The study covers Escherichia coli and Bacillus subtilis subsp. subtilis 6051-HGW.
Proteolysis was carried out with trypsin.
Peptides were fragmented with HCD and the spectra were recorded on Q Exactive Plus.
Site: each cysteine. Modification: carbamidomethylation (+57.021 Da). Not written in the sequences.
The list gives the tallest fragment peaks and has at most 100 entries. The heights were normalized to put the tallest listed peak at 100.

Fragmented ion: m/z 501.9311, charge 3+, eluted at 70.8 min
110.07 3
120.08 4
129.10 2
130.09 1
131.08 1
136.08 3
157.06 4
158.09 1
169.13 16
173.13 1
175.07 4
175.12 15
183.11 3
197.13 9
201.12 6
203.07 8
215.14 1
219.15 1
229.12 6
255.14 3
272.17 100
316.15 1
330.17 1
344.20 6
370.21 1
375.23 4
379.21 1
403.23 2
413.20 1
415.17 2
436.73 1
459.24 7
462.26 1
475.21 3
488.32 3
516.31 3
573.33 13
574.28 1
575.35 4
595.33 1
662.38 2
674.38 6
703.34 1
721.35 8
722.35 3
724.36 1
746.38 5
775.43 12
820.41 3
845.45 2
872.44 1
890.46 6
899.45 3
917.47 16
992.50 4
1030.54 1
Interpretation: SDIPVFVGSSKDPR
ID confidence: confident
PTMs: none
Formula: C66H106N18O22
Theoretical neutral mass: 1502.7729 Da
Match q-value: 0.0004
Protein: Lysine-sensitive aspartokinase 3 (lysC, P08660)
Order not shown by the fragments: S1-D2, V5-F6, G8-D12
Peak identities: y(2) at 272.17; int(PV-CO) at 169.13; y(1) at 175.12; int(PV) at 197.13; b(2) at 203.07; int(PVF) at 344.20; y(7) at 746.38; a(2) at 175.07; Imm-F at 120.08; y(2)-NH3 at 255.14; y(8) at 845.45; b(3) at 316.15; y(1)-NH3 at 158.09; b(4) at 413.20
Probably mixed in: LDTTGLIDR/2 at m/z 502.28, with b(2) at 229.12; b(3) at 330.17; y(3) at 403.23; y(4) at 516.31; y(5) at 573.33; y(6) at 674.38; y(7) at 775.43; y(8) at 890.46